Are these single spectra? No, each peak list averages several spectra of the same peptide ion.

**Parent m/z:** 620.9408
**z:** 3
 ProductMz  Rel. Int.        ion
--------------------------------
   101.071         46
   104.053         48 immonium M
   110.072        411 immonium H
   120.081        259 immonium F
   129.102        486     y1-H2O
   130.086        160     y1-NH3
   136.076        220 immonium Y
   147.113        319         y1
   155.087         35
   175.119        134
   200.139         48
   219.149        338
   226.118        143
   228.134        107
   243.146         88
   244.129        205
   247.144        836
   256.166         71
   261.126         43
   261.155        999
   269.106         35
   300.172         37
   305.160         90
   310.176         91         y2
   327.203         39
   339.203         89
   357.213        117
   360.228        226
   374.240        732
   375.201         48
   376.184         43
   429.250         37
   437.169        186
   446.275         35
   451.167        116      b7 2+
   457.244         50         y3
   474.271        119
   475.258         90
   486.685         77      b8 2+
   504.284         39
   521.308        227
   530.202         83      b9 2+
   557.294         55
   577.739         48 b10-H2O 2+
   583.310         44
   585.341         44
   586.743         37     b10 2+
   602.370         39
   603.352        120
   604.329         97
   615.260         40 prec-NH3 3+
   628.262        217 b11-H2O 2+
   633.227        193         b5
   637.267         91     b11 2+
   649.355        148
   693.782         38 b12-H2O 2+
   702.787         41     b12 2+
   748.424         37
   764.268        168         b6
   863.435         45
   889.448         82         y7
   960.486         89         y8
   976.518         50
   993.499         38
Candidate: MDRDDMHASLTMFYK
Certainty: confident
Other candidates: none
Chemical formula: C79H121N21O25S3 | Share of listed intensity explained: 36% | Order taken from the database: M1-D5

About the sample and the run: Sample origin: Escherichia coli. Fragmentation type: HCD.